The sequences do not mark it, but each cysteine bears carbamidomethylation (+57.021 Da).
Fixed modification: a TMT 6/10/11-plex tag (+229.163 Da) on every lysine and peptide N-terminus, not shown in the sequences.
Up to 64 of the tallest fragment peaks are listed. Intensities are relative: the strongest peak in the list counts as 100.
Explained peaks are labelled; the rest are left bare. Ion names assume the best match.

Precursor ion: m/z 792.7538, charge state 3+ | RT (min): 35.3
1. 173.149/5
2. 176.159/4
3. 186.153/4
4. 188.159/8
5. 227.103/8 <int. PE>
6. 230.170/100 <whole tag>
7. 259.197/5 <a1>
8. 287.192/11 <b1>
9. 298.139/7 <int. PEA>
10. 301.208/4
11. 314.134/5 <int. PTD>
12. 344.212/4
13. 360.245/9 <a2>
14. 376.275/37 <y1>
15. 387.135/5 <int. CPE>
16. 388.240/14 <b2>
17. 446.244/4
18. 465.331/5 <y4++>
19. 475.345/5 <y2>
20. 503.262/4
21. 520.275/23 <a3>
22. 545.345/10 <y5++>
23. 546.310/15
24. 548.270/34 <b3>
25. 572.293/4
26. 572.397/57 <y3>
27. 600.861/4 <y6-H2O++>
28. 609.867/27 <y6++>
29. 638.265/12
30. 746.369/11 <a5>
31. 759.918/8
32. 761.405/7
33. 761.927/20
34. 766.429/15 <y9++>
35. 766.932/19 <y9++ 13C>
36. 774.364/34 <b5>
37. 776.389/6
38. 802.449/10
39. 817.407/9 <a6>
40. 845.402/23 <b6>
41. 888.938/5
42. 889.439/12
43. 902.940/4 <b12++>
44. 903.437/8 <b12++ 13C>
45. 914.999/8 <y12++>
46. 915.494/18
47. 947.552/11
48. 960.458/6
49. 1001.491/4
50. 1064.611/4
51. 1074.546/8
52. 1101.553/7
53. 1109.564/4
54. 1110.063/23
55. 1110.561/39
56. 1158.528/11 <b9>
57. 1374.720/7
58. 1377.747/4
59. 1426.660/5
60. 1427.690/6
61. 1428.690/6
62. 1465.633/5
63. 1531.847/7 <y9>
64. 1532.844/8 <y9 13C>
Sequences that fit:
1. GTCPEAPTDECKPVK: confident, 99%
Molecular formula: C93[13C]12H173N22[15N]3O32S2 | Calculated mass: 2375.2434 Da | Error: -1.6 ppm | Intensity explained: 64% | Source protein: Serotransferrin (TF, P02787) | Protein positions: 348-362 | Species: Homo sapiens | Residues the ladder does not order: P4-E5, P7-D9

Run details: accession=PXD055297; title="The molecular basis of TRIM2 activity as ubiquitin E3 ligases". Species listed for the study: Homo sapiens and Mus musculus. Conditions of this sample: method: TMT isobaric labelling, high pH reversed-phase fractionation, nanoLC-MS/MS DDA; fraction: fraction 10. The digest was prepared with trypsin. Ions fragmented via HCD.